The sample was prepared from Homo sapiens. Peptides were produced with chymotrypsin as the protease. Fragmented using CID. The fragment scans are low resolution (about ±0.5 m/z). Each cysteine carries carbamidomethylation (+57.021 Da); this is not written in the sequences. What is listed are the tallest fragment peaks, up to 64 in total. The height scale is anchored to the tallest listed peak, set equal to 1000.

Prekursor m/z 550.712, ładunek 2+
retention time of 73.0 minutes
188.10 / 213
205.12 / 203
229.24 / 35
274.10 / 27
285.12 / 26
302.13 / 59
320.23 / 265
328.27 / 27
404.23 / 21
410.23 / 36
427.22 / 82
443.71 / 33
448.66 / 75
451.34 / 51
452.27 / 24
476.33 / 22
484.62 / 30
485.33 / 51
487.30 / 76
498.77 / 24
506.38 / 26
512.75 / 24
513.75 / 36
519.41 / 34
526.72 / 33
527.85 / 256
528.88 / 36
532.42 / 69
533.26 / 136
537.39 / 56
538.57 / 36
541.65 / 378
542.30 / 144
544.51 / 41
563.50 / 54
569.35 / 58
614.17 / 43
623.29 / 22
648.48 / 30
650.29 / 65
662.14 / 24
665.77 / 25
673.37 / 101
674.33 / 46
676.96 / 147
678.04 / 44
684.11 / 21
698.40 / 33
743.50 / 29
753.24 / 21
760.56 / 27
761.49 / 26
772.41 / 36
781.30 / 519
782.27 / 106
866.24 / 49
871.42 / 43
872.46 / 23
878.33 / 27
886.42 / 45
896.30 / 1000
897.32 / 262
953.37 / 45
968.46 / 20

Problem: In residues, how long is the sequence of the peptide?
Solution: The peptide has 8 residues.

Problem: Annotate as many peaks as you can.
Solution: y1 +W 205.12, y2 +D 320.23, y3 +M 451.34, y4 +Y 614.17, y6 +DH 866.24, y7 +S 953.37, b4 487.30, b5 +Y 650.29, b6 +M 781.30, b7 +D 896.30, y1-NH3 188.10, y2-H2O 302.13, b7-H2O 878.33, parent-H2O^2 541.65, b6 iso1 782.27, b7 iso1 897.32

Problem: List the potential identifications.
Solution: FSDHYMDW, high, 99%

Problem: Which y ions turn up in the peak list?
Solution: y1, y2, y3, y4, y6 and y7.